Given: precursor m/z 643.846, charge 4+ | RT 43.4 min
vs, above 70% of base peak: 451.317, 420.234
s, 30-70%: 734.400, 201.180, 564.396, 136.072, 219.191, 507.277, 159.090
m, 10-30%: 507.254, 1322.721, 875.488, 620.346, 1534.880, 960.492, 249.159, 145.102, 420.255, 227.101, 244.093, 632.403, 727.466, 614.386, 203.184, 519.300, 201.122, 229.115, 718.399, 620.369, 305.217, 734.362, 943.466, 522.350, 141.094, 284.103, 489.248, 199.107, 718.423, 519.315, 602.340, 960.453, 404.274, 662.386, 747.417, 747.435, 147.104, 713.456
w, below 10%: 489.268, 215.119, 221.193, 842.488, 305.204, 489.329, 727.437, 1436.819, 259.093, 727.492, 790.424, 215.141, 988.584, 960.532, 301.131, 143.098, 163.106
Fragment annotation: y1 at 451.317, b1 at 420.234, b4 at 734.400, y2 at 564.396, b2 at 507.277, immonium W at 159.090, b3 at 620.346, b6 at 960.492, y3 at 727.466, b6-NH3 at 943.466, b3-H2O at 602.340, b2-H2O at 489.268
Putative peptide: [+304.2054]-DSLNPEWNEELTLYIK[+304.2054] 0.99
Chemical formula: C103[13C]14H182N26[15N]2O36
Theoretical neutral mass: 2571.3682 Da
Bond coverage: 8 of 15
Stretches of unproven order: P5-E6, W7-L13

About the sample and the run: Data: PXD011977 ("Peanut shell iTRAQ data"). Species: Arachis hypogaea. Experimental condition: run type: fraction series; material: shell; extract: high-pH reversed-phase peptide fraction; itraq channels: mixed treatment conditions. The protein sample was treated with trypsin for digestion. The experiment used TripleTOF 5600 as its mass spectrometer.